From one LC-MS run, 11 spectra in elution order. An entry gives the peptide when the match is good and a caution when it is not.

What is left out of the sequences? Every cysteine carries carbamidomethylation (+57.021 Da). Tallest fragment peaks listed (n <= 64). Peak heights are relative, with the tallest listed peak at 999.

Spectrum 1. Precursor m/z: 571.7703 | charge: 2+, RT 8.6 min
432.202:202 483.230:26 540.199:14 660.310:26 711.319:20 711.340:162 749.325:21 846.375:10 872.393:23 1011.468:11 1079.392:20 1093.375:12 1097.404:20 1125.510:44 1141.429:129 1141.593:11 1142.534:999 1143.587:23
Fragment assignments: 432.20 (y3) | 483.23 (b4) | 660.31 (y5) | 711.34 (b6) | 872.39 (y7) | 1011.47 (y8-NH3) | 1142.53 (p)
Top hit: NRPDLDPCR 90%
Modifications: only the fixed ones | Neutral mass: 1141.526 Da | Order not fixed by the main ion series: N1-R2, P3-D4, L5-D6, P7-R9

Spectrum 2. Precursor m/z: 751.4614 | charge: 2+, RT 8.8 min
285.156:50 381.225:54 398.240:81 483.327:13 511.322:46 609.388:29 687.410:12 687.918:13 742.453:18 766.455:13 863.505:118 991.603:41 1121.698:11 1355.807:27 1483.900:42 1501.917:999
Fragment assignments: 285.16 (b3) | 381.23 (y3) | 398.24 (b4) | 483.33 (a5) | 511.32 (b5) | 609.39 (y11++) | 742.45 (p-H2O++) | 766.46 (y7) | 863.51 (y8) | 991.60 (y9) | 1121.70 (b11) | 1355.81 (b13) | 1501.92 (p)
Top hit: GQVIIKPGTVKPHK 99%
Modifications: none | Neutral mass: 1500.908 Da | Order not fixed by the main ion series: G1-V3, G8-K11, P12-H13

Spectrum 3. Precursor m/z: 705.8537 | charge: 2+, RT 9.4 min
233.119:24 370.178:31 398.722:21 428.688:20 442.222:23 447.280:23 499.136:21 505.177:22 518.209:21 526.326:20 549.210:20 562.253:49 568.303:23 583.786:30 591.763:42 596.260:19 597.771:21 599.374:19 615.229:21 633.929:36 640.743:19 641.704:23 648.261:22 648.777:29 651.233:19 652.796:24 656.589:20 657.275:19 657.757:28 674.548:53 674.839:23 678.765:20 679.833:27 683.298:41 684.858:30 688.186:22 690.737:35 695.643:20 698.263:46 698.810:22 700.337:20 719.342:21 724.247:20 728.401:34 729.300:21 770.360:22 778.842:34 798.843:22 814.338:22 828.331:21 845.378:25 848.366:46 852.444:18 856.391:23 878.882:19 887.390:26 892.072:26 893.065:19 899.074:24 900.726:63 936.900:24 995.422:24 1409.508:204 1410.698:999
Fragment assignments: 526.33 (b5) | 596.26 (y5) | 683.30 (y6) | 728.40 (b7) | 814.34 (y7)
Top hit: IKGQVAMSYDNGK 90%
Modifications: none | Neutral mass: 1409.693 Da | Order not fixed by the main ion series: I1-V5, Y9-K13

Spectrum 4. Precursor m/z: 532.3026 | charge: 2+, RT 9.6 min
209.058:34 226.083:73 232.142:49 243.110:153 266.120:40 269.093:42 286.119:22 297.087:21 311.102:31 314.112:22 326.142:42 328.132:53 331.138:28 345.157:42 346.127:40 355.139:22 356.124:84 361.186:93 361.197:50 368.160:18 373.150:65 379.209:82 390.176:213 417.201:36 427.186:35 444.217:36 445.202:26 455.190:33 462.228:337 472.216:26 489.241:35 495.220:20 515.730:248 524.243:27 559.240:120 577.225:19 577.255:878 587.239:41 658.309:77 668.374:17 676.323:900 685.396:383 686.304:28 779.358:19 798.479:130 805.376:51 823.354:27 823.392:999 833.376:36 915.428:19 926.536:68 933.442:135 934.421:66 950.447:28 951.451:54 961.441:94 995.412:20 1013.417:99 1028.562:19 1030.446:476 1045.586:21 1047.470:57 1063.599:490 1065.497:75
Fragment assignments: 232.14 (y2) | 266.12 (b2) | 361.20 (b3-H2O) | 379.21 (b3) | 668.37 (y7-NH3) | 685.40 (y7) | 798.48 (y8) | 926.54 (y9) | 1063.60 (p)
Top hit: HQIPVVASGR 90%
Modifications: none | Neutral mass: 1062.591 Da | Order not fixed by the main ion series: P4-S8, G9-R10
Likely co-fragmented peptide: NQFVDTEGR (2+), giving 390.18 (b3) | 462.23 (y4) | 489.24 (b4) | 577.26 (y5) | 676.32 (y6) | 823.39 (y7) | 951.45 (y8)

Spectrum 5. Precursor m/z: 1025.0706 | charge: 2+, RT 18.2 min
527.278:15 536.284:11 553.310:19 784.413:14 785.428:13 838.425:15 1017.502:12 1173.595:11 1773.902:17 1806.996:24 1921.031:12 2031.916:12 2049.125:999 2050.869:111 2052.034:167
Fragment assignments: 536.28 (b5-NH3) | 553.31 (b5) | 784.41 (y8-H2O) | 1173.60 (y13) | 1807.00 (y19) | 1921.03 (y20) | 2049.13 (p)
Top hit: KNPVNPLIGSAGVSAVPMAAR 60%
Neutral mass: 2048.127 Da

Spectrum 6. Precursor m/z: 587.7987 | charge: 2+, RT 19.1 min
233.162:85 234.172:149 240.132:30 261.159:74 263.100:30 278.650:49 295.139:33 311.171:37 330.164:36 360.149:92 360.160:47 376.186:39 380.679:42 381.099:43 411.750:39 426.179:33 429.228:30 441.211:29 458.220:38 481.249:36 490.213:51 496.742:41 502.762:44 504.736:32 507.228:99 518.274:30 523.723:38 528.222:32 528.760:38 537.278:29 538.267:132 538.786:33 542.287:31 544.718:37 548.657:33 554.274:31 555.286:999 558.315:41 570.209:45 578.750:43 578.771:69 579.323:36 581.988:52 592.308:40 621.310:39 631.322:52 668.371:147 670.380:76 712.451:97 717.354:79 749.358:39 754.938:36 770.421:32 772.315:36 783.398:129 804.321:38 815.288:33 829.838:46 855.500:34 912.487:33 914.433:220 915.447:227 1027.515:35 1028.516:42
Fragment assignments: 233.16 (a2) | 261.16 (b2) | 360.16 (internal LMD) | 441.21 (y4-NH3) | 507.23 (b4) | 537.28 (y5-H2O) | 538.27 (y5-NH3) | 555.29 (y5) | 668.37 (y6) | 717.35 (b6) | 783.40 (y7) | 914.43 (y8) | 1027.52 (y9) | 1028.52 (y9 M+1)
Top hit: FLMDIPPADR 99%
Modifications: none | Neutral mass: 1173.583 Da | Order not fixed by the main ion series: P7-R10

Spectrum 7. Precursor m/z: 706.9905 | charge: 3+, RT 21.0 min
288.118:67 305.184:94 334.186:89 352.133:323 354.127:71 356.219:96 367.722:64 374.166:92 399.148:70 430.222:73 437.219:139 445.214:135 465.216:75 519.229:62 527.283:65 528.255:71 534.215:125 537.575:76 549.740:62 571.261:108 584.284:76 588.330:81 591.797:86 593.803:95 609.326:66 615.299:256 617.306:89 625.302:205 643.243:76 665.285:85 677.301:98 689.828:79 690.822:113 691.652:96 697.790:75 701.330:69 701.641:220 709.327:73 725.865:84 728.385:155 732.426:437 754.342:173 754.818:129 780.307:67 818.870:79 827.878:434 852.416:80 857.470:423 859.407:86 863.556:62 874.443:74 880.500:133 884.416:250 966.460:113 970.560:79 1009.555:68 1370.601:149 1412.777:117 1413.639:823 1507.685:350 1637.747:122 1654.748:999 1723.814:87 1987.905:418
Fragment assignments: 288.12 (internal EGT) | 352.13 (b3) | 437.22 (a4) | 465.22 (b4) | 615.30 (y5) | 625.30 (y11++) | 689.83 (y12++) | 728.39 (y6) | 754.34 (y13++) | 818.87 (y14-H2O++) | 827.88 (y14++) | 852.42 (y15-CH4SO++) | 884.42 (y15++) | 1507.69 (y13) | 1637.75 (y14-NH3) | 1654.75 (y14) | 1987.91 (y17)
Top hit: MGYLFEEGTFSEIGM[+15.9949]HVR 90%
Modifications: oxidation on M15 | Neutral mass: 2117.950 Da | Order not fixed by the main ion series: G2-Y3, G8-E12, G14-R18

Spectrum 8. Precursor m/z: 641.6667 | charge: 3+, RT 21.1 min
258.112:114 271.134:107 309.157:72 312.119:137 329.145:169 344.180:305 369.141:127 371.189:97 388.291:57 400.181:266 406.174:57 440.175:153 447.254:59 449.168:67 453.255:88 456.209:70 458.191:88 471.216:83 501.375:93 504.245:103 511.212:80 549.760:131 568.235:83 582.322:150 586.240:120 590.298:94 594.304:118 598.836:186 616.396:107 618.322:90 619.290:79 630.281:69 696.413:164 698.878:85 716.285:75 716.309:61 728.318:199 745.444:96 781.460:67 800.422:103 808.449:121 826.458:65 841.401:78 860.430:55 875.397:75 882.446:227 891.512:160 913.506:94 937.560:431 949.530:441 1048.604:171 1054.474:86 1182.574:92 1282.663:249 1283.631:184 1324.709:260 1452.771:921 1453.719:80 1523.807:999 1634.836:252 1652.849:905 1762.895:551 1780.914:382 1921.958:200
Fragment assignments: 329.15 (internal AQE) | 388.29 (y3) | 400.18 (b4) | 449.17 (internal GFED) | 471.22 (b5) | 501.38 (y4) | 511.21 (b6-NH3) | 594.30 (y16+++) | 616.40 (y5) | 728.32 (b8) | 745.44 (y6) | 875.40 (b9) | 882.45 (y16-NH3++) | 949.53 (y8) | 1048.60 (y9) | 1324.71 (y11) | 1452.77 (y13) | 1523.81 (y14) | 1634.84 (y15-H2O) | 1652.85 (y15) | 1762.90 (y16-H2O) | 1780.91 (y16)
Top hit: AAQEAGAEFVGFEDLIKK 99%
Modifications: none | Neutral mass: 1921.978 Da | Order not fixed by the main ion series: G6-A7, G11-F12, I16-K18

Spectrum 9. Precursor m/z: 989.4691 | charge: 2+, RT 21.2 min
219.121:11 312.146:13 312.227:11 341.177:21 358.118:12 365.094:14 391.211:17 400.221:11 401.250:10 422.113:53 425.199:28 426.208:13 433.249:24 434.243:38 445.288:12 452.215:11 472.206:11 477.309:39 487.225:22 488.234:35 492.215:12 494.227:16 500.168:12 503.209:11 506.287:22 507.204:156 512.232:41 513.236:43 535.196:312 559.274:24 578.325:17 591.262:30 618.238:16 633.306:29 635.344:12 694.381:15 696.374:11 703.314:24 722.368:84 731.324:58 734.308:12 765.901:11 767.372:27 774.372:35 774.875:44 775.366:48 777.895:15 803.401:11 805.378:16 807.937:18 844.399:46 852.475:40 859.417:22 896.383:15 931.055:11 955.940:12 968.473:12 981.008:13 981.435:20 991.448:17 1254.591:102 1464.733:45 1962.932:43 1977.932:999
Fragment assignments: 312.23 (internal VIV) | 358.12 (b4-CH4SO) | 365.09 (b3) | 422.11 (b4) | 487.23 (y4-NH3) | 507.20 (a5) | 535.20 (b5) | 722.37 (y13++) | 731.32 (b7) | 805.38 (y7) | 844.40 (b8) | 1977.93 (p)
Top hit: M[+15.9949]CGGIPVIVETTAENGWK 90%
Modifications: oxidation on M1 | Neutral mass: 1976.924 Da | Order not fixed by the main ion series: M1-G3, P6-V7, V9-T11, T12-K18

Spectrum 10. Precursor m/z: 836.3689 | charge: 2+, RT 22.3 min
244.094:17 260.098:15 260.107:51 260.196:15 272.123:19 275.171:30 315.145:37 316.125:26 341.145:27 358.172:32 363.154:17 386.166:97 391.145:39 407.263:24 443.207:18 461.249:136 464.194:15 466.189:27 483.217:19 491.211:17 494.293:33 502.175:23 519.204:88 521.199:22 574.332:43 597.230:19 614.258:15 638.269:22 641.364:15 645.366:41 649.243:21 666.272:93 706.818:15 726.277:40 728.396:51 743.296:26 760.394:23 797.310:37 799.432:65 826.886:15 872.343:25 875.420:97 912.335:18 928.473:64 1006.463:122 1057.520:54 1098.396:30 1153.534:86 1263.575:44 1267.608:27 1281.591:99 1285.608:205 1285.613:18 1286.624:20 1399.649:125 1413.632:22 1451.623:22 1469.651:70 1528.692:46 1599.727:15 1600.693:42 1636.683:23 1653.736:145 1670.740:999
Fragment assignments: 260.11 (b3) | 275.17 (y2) | 363.15 (a4) | 391.15 (b4) | 461.25 (y3) | 464.19 (internal GMQF) | 491.21 (a5) | 502.18 (b5-NH3) | 519.20 (b5) | 574.33 (y4) | 645.37 (y5) | 649.24 (b6-NH3) | 666.27 (b6) | 706.82 (y11++) | 760.39 (y6) | 797.31 (b7) | 875.42 (y7) | 912.34 (b8) | 1006.46 (y8) | 1098.40 (b10) | 1153.53 (y9) | 1263.58 (y10-H2O) | 1281.59 (y10) | 1451.62 (y12-H2O) | 1469.65 (y12) | 1600.69 (y13)
Top hit: AMGMQFMDDAIWQK 99%
Modifications: none | Neutral mass: 1670.723 Da | Order not fixed by the main ion series: Q13-K14
Likely co-fragmented peptide: AAENPMEEASFSFLK (2+), giving 260.20 (y2) | 272.12 (b3) | 386.17 (b4) | 407.26 (y3) | 483.22 (b5) | 494.29 (y4) | 614.26 (b6) | 641.36 (y5) | 728.40 (y6) | 743.30 (b7) | 799.43 (y7) | 872.34 (b8) | 928.47 (y8) | 1057.52 (y9) | 1285.61 (y11) | 1399.65 (y12) | 1528.69 (y13) | 1599.73 (y14)

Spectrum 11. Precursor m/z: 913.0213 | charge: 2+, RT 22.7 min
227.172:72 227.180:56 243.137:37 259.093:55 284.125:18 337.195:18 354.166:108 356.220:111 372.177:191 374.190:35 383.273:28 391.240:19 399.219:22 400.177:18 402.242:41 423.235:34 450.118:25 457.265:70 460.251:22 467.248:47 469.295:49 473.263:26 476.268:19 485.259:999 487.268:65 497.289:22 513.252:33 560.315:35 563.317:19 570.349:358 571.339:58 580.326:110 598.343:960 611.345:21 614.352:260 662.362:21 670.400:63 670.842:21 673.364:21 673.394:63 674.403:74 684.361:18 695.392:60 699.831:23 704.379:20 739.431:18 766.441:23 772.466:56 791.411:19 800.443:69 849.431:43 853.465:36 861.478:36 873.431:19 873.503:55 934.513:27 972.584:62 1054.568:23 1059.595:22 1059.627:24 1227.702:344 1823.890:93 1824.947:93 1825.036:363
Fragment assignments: 227.17 (b2) | 259.09 (internal EE) | 354.17 (internal IEE-H2O) | 356.22 (b3) | 372.18 (internal IEE) | 402.24 (y4) | 457.27 (a4) | 467.25 (b4-H2O) | 485.26 (b4) | 560.32 (y6) | 570.35 (a5) | 580.33 (b5-H2O) | 598.34 (b5) | 614.35 (y13++) | 673.39 (y7) | 695.39 (b6) | 766.44 (b7) | 772.47 (y8) | 853.47 (b8) | 873.50 (y9) | 934.51 (b9-H2O) | 972.58 (y10) | 1059.63 (y11) | 1227.70 (y13) | 1825.04 (p)
Top hit: LIEEIPASVTVLSAGGIR 99%
Modifications: none | Neutral mass: 1824.028 Da | Order not fixed by the main ion series: S13-A14, G15-R18

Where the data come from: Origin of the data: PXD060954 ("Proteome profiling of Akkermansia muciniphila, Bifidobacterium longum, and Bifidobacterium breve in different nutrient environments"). Material from Akkermansia muciniphila ATCC BAA-835 was analysed. The sample: strain: ATCC BAA-835; treatment: monoculture; medium: BHI base medium; material: cell pellet; time: 24 h. For digestion, trypsin was used. The instrument used was timsTOF Pro.